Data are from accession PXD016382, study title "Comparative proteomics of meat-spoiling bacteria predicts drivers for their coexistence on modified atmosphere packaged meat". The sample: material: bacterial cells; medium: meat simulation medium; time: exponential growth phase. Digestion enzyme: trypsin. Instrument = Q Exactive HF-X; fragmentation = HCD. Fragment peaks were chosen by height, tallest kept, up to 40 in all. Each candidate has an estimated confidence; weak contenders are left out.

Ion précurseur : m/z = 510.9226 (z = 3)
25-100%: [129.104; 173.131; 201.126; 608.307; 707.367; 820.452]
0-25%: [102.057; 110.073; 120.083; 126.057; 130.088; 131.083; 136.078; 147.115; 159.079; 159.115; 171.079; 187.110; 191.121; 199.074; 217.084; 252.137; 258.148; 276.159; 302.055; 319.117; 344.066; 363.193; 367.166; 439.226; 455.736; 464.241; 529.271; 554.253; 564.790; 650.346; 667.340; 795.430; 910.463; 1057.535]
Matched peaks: 147.115: y1; 276.159: y2; 439.226: y3; 554.253: y4; 667.340: y5; 795.430: y6; 910.463: y7; 455.736: y7 2+; 1057.535: y8; 529.271: y8 2+; 564.790: y9 2+; 608.307: y10 2+; 217.084: b2; 129.104: y1-H2O; 130.088: y1-NH3; 258.148: y2-H2O; 199.074: b2-H2O; 102.057: a1; 120.083: Imm-F; 136.078: Imm-Y
Best match: ESVSAFDKIDYEK 99%
Modified residues: none
Monoisotopic mass: 1529.7250 Da
Share of listed intensity explained: 42%
Backbone bonds with an ion: 11 of 12
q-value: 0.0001
Protein match: Anaerobic ribonucleoside-triphosphate reductase (nrdD, A0A291BWD3)
Position in protein: 494-506
Organism: Brochothrix thermosphacta
Residues whose order the peaks leave open: E1-S2
Further peaks fit a co-eluting peptide: SILGSVTSEK, charge 2, m/z 510.79; its peaks: 201.126: b2; 363.193: y3; 464.241: y4; 650.346: y6; 707.367: y7; 820.452: y8